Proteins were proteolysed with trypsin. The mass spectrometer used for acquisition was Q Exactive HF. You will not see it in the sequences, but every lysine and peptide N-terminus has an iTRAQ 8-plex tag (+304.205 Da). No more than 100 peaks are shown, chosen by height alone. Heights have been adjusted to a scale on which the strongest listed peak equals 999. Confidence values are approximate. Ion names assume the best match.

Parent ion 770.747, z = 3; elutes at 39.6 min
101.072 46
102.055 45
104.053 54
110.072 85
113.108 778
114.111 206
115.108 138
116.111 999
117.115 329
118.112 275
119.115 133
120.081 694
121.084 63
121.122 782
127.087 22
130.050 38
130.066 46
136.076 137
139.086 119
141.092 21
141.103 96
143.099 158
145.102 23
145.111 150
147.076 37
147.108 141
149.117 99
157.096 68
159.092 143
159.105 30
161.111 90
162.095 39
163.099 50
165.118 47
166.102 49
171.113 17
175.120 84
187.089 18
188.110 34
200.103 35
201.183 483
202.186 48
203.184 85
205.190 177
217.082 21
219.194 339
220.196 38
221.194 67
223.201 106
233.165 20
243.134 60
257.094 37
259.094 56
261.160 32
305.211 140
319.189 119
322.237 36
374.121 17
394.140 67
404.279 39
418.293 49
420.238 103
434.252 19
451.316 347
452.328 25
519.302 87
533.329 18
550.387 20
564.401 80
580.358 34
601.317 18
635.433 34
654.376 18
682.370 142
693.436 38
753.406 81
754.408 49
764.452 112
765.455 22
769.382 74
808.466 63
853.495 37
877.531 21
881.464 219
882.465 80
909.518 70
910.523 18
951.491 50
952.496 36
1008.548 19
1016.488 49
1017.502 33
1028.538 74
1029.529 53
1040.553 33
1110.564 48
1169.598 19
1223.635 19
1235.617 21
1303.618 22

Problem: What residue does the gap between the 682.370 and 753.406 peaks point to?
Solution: The difference is 71.036, which corresponds to alanine (A), residue mass 71.037.

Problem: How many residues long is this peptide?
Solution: Length: 14 residues.

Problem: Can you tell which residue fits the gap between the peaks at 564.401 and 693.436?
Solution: The gap is 129.035, which matches glutamate (E), residue mass 129.043.

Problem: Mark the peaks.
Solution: 101.072 Imm-Q, 102.055 Imm-E, 104.053 Imm-M, 113.108 reporter ion, 114.111 reporter ion, 115.108 reporter ion, 116.111 reporter ion, 117.115 reporter ion, 118.112 reporter ion, 119.115 reporter ion, 121.122 reporter ion, 136.076 Imm-Y, 305.211 cleaved tag, 420.238 b_1, 519.302 b_2, 564.401 y_2, 654.376 a_3, 682.370 b_3, 693.436 y_3, 753.406 b_4, 754.408 b_4 13C, 808.466 y_4, 881.464 b_5, 882.465 b_5 13C, 909.518 y_5, 910.523 y_5 13C, 1028.538 b_6, 1040.553 y_6, 1169.598 y_7

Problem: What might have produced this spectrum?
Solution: {"DVYAQFLEMTDEKI": "90%"}